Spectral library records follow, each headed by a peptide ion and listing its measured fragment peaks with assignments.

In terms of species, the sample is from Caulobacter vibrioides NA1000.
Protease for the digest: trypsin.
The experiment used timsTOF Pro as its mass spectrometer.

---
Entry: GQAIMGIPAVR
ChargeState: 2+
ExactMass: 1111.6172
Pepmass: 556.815
mz: [743.421,612.382,927.539,856.507,442.276,425.250,483.221,257.121,773.386,240.093,847.450,443.739,342.211,428.752,646.328,645.329,456.250,369.187,408.223,612.437,450.651,744.450,456.224,541.244,540.295,612.363,498.746,245.161,547.244,613.403,519.800,303.161,541.308,716.366,972.491,1074.653,230.100,466.205,403.223,716.450]
rel_int: [999,662,362,360,187,176,124,121,114,101,99,94,81,79,64,64,62,57,57,56,55,55,51,51,48,48,48,47,47,47,46,43,43,42,42,42,41,41,39,38]
label: ["y7","y6","y9","y8","y4","y4-NH3",null,"b3",null,"b3-NH3",null,null,null,"y8²⁺",null,null,null,null,null,null,null,null,null,"b6-NH3",null,null,null,null,null,null,"y10-NH3²⁺",null,null,null,null,null,null,null,null,null]
Confidence: 99%

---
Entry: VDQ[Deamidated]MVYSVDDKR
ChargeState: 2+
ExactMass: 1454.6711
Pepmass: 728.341
mz: [1455.676,344.143,882.429,475.181,574.245,719.375,707.792,864.450,882.406,981.497,712.290,806.342,612.288,492.767,730.882,543.211,304.209,654.644,577.653,688.354,597.617,534.276,707.257,711.787,556.619,303.219,699.341,349.146,678.807,730.835,912.413,1057.560,619.267,526.246,259.138,627.665,721.422,694.333,664.693,418.242]
rel_int: [999,494,391,304,263,207,159,141,136,134,132,132,122,120,118,116,112,112,110,110,105,101,99,99,97,93,93,89,89,89,89,89,87,85,81,79,79,74,70,68]
label: ["precursor","b3","y7","b4","b5","y6",null,null,null,"y8",null,"b7-H2O","y10-H2O²⁺",null,null,null,null,null,null,null,null,null,null,null,null,"y2",null,null,"y11²⁺",null,null,null,null,null,null,null,null,null,null,"y3"]
Confidence: 95%